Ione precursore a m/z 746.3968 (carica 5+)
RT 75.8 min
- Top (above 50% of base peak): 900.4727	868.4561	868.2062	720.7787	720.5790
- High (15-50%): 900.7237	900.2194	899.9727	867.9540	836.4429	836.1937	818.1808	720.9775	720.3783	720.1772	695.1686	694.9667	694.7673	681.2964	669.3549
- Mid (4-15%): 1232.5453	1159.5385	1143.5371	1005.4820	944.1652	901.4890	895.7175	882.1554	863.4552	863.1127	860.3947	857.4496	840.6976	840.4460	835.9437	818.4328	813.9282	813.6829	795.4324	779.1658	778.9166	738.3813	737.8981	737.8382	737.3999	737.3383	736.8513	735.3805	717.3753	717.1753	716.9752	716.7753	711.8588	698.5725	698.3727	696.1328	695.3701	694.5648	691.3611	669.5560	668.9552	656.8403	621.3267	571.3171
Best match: SARLSQVSAQLTQAEEAAKAAKTERDSALVSAAQQL, 0.60 or none of these, 0.40
Fragment annotation:
571.32,b11++
621.33,y12-NH3++
698.37,y7-H2O+
835.94,y16-NH3++
863.11,y25+++
900.47,b9+

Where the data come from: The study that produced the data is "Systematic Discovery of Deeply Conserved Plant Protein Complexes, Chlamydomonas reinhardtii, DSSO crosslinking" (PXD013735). The sample originates from Chlamydomonas reinhardtii. Conditions of this sample: run type: fraction series; strain: UTEX 90; material: whole-cell native extract; treatment: DSSO crosslinking (0.5 mM, 1 hour); extract: size exclusion chromatography fraction of native extract; fraction: SEC fraction 6. Enzyme used for proteolysis: chymotrypsin. Acquisition: CID on Orbitrap Fusion Lumos.